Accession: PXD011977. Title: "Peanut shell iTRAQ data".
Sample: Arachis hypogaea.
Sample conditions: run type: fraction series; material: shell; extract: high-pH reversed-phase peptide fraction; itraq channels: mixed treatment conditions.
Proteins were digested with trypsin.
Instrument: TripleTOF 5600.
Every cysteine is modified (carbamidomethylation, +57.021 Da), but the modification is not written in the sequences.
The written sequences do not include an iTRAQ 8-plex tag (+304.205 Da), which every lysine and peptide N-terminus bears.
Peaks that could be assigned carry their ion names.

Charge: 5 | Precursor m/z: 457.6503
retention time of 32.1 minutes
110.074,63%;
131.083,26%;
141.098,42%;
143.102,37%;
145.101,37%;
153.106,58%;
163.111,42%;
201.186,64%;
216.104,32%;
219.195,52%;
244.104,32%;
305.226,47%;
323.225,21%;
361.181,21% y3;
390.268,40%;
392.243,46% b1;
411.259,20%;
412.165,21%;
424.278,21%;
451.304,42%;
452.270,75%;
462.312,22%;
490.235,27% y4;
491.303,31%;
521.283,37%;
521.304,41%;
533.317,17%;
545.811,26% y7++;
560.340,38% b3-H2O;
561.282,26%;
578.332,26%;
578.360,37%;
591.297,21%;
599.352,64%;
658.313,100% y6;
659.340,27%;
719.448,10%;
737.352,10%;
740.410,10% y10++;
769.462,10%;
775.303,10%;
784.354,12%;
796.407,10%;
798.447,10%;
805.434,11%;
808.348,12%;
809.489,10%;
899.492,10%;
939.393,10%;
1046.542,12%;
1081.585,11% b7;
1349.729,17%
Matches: {"SVSINEFLKPAEGER": "very high, 99%"}
Modifications: only the fixed ones
Chemical formula: C87[13C]14H166N26[15N]2O31
Monoisotopic mass: 2283.2684 Da
Intensity explained: 18%
Backbone bonds with an ion: 7 of 14
Measured neutral mass: 2283.215 Da